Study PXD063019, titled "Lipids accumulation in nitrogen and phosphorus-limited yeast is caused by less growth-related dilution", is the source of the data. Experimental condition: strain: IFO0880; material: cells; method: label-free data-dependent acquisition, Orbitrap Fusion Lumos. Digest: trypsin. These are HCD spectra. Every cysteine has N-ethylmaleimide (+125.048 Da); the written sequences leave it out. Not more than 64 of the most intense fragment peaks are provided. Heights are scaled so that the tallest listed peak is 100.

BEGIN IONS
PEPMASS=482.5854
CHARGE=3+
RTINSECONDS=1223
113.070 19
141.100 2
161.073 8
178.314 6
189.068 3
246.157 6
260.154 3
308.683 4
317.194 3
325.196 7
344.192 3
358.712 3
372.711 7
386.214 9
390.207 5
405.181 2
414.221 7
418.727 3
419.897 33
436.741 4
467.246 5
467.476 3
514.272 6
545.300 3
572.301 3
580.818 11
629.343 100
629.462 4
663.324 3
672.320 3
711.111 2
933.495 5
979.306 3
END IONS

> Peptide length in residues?
Residues: 14.

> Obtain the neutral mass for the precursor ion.
1444.734 Da, which is the difference m/z − 1.00728 multiplied by 3.

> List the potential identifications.
GMPARPPPQQGGPR (very strong, 99%)

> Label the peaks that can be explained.
y12^2 at 629.343 | y12^3 at 419.897 | y11^2 at 580.818 | y4 at 386.214 | a2 at 161.073 | PAR internal at 325.196 | y5 at 514.272 | y9 at 933.495 | y9^2 at 467.246 | y8^2 at 418.727 | b2 at 189.068 | y11-17^2 at 572.301 | y10^2 at 545.300